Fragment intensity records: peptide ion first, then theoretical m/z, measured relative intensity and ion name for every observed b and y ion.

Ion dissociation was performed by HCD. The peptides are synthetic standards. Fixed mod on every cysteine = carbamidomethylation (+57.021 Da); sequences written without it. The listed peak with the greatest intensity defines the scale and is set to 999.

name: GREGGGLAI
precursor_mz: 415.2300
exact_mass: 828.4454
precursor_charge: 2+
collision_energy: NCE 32
|Product m/z|relative abundance|annotation|
|-----|-----|-----|
|132.102|900|y1|
|203.139|378|y2|
|214.130|41|b2|
|257.622|4|b6++|
|314.164|8|b7++|
|343.172|18|b3|
|400.194|11|b4|
|457.215|27|b5|
|514.237|544|b6|
|627.321|999|b7|
|698.358|664|b8|
//

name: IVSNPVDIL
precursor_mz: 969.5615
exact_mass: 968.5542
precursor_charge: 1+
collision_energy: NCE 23
|Product m/z|relative abundance|annotation|
|-----|-----|-----|
|213.160|28|b2|
|300.192|5|b3|
|360.213|8|y3|
|414.235|110|b4|
|511.287|85|b5|
|556.334|830|y5|
|610.356|223|b6|
|670.377|157|y6|
|725.383|742|b7|
|757.409|113|y7|
|838.467|999|b8|
|856.477|8|y8|
//

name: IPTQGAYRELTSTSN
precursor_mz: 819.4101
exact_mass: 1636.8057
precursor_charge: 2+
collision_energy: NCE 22
|Product m/z|relative abundance|annotation|
|-----|-----|-----|
|133.061|68|y1|
|211.144|109|b2|
|220.093|251|y2|
|312.192|73|b3|
|321.140|184|y3|
|408.173|249|y4|
|440.250|129|b4|
|497.272|36|b5|
|509.220|286|y5|
|565.304|29|b10++|
|568.309|72|b6|
|615.828|81|b11++|
|622.304|59|y6|
|659.344|82|b12++|
|663.818|23|y12++|
|709.867|299|b13++|
|714.342|122|y13++|
|731.372|73|b7|
|751.347|27|y7|
|753.383|565|b14++|
|762.868|999|y14++|
|887.473|42|b8|
|907.448|47|y8|
|1016.516|46|b9|
|1070.511|57|y9|
|1129.600|174|b10|
|1198.570|131|y11|
|1230.648|142|b11|
|1317.680|80|b12|
|1326.628|42|y12|
|1418.727|54|b13|
|1427.676|94|y13|
|1524.729|17|y14|
//

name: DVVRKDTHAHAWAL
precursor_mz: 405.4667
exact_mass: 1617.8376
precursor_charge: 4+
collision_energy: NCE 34
|Product m/z|relative abundance|annotation|
|-----|-----|-----|
|132.102|999|y1|
|203.139|109|y2|
|215.103|156|b2|
|357.201|60|b6++|
|387.204|117|b10+++|
|410.883|79|b11+++|
|470.272|78|b4|
|472.909|122|b12+++|
|476.254|197|b8++|
|496.588|85|b13+++|
|511.773|257|b9++|
|580.302|682|b10++|
|598.367|78|b5|
|615.821|793|b11++|
|708.860|46|b12++|
|713.394|267|b6|
|814.442|41|b7|
|951.501|72|b8|
|1022.538|117|b9|
//

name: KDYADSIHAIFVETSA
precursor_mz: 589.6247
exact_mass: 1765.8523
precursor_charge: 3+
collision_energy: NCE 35
|Product m/z|relative abundance|annotation|
|-----|-----|-----|
|177.087|949|y2|
|244.129|98|b2|
|278.135|113|y3|
|465.719|500|b8++|
|478.230|23|b4|
|487.751|20|y9++|
|501.238|999|b9++|
|544.293|129|y10++|
|557.780|743|b10++|
|593.257|46|b5|
|631.314|675|b11++|
|653.314|10|y6|
|680.289|17|b6|
|680.841|218|y13++|
|680.848|218|b12++|
|745.370|121|b13++|
|793.373|71|b7|
|795.894|10|b14++|
|930.432|35|b8|
|1001.469|63|b9|
|1114.553|72|b10|
|1261.621|8|b11|
//

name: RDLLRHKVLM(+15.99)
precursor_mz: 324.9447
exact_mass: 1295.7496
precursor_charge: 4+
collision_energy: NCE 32
|Product m/z|relative abundance|annotation|
|-----|-----|-----|
|166.053|101|y1|
|264.493|34|b6+++|
|272.135|999|b2|
|279.137|17|y2|
|307.191|127|b7+++|
|327.706|223|b5++|
|340.214|115|b8+++|
|377.908|13|b9+++|
|385.219|221|b3|
|396.235|74|b6++|
|456.776|23|y7++|
|460.283|262|b7++|
|498.303|73|b4|
|509.817|45|b8++|
|654.405|38|b5|
//

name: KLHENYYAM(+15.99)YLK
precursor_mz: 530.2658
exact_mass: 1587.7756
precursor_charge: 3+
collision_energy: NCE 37
|Product m/z|relative abundance|annotation|
|-----|-----|-----|
|147.113|765|y1|
|242.186|178|b2|
|254.648|40|b4++|
|260.197|609|y2|
|311.669|171|b5++|
|379.245|199|b3|
|393.201|118|b6++|
|423.260|670|y3|
|474.732|54|b7++|
|508.288|194|b4|
|510.251|168|b8++|
|570.296|379|y4|
|622.331|223|b5|
|641.333|999|y5|
|785.394|317|b6|
|804.396|425|y6|
|948.457|52|b7|
|1019.495|141|b8|
//

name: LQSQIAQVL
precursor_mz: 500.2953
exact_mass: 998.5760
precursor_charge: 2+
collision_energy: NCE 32
|Product m/z|relative abundance|annotation|
|-----|-----|-----|
|132.102|999|y1|
|231.170|657|y2|
|242.150|552|b2|
|329.182|449|b3|
|457.241|699|b4|
|570.325|825|b5|
|641.362|456|b6|
|769.420|291|b7|
|868.489|218|b8|
//

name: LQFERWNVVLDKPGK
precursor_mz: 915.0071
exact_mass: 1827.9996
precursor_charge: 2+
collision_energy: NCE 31
|Product m/z|relative abundance|annotation|
|-----|-----|-----|
|147.113|67|y1|
|204.134|108|y2|
|242.150|64|b2|
|301.187|999|y3|
|429.282|327|y4|
|487.746|43|b7++|
|537.280|74|b8++|
|544.309|97|y5|
|586.814|21|b9++|
|656.380|32|y11++|
|657.393|80|y6|
|674.362|26|b5|
|700.870|15|b11++|
|756.461|45|y7|
|764.917|23|b12++|
|813.444|78|b13++|
|841.954|20|b14++|
|860.441|25|b6|
|969.573|18|y9|
|974.484|35|b7|
|1073.553|124|b8|
|1155.652|18|y10|
|1172.621|223|b9|
|1285.705|173|b10|
|1400.732|472|b11|
|1528.827|431|b12|
//

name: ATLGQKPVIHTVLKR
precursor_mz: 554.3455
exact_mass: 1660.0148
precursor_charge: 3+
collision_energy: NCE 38
|Product m/z|relative abundance|annotation|
|-----|-----|-----|
|173.092|280|b2|
|175.119|446|y1|
|303.214|50|y2|
|343.198|46|b4|
|377.240|201|y6++|
|416.298|152|y3|
|433.782|91|y7++|
|471.256|34|b5|
|483.316|36|y8++|
|515.366|293|y4|
|531.843|400|y9++|
|573.835|18|b11++|
|595.890|215|y10++|
|616.414|753|y5|
|659.919|20|y11++|
|679.911|66|b13++|
|688.430|211|y12++|
|696.404|22|b7|
|744.972|74|y13++|
|753.473|477|y6|
|795.472|80|b8|
|866.557|203|y7|
|908.556|77|b9|
|965.625|106|y8|
|1062.678|999|y9|
|1190.773|56|y10|
//

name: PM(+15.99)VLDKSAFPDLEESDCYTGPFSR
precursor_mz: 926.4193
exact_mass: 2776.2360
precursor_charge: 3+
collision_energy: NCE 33
|Product m/z|relative abundance|annotation|
|-----|-----|-----|
|175.119|441|y1|
|245.095|819|b2|
|262.151|229|y2|
|344.164|461|b3|
|457.248|251|b4|
|506.272|243|y4|
|563.294|869|y5|
|572.275|279|b5|
|609.297|319|b11++|
|664.341|999|y6|
|700.370|174|b6|
|827.405|605|y7|
|987.435|554|y8|
|1005.507|437|b9|
|1102.462|474|y9|
|1189.494|445|y10|
|1318.537|418|y11|
|1447.579|223|y12|
//

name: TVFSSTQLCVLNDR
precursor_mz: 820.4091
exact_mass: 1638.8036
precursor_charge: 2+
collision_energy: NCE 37
|Product m/z|relative abundance|annotation|
|-----|-----|-----|
|175.119|974|y1|
|201.123|999|b2|
|404.189|215|y3|
|517.273|542|y4|
|616.341|177|y5|
|776.372|914|y6|
|889.456|653|y7|
|1017.515|438|y8|
|1118.562|374|y9|
|1205.594|502|y10|
|1292.626|526|y11|
|1439.695|353|y12|
//